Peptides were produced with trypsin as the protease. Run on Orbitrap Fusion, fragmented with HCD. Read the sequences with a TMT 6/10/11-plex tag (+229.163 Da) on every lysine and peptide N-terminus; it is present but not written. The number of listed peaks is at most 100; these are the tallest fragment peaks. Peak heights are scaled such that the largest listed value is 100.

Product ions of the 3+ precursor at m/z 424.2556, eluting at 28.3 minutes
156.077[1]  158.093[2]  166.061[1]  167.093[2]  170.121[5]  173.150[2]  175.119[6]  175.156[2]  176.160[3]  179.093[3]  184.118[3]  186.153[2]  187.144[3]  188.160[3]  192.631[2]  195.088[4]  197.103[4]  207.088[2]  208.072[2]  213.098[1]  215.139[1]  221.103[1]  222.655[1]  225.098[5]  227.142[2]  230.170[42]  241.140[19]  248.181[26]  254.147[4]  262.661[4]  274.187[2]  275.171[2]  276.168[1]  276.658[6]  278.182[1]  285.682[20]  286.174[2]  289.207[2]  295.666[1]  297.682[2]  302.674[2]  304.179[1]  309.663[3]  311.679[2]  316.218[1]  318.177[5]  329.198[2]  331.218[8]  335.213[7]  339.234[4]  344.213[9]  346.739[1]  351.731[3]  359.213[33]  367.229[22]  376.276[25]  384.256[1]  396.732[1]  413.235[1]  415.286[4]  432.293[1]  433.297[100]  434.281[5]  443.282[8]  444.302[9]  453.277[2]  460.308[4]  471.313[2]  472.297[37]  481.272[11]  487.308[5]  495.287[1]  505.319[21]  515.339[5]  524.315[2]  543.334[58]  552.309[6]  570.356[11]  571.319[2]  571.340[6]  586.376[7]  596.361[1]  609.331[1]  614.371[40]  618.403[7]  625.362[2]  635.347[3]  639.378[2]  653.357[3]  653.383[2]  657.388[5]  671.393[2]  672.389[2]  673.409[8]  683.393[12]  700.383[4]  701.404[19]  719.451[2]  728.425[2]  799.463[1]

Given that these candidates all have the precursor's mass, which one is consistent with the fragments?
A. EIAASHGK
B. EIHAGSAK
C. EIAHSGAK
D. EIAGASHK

EIAASHGK, candidate A. Matched fragment ions of the b and y series: 13 for A, 4 for B, 6 for C and 7 for D.

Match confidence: secure
Peak assignments:
y1: 376.276
y2: 433.297
y3: 570.356
y3^2: 285.682
y4: 657.388
y4^2: 329.198
y5: 728.425
y6: 799.463
b1: 359.213
b2: 472.297
b3: 543.334
b4: 614.371
b5: 701.404
y2-H2O: 415.286
y4-H2O: 639.378
b4-H2O: 596.361
b5-H2O: 683.393
a1: 331.218
a2: 444.302
a3: 515.339
a4: 586.376
a5: 673.409
HG-CO internal: 167.093
HG internal: 195.088
SH-CO internal: 197.103
SH-H2O internal: 207.088
SH internal: 225.098
tag ion: 230.170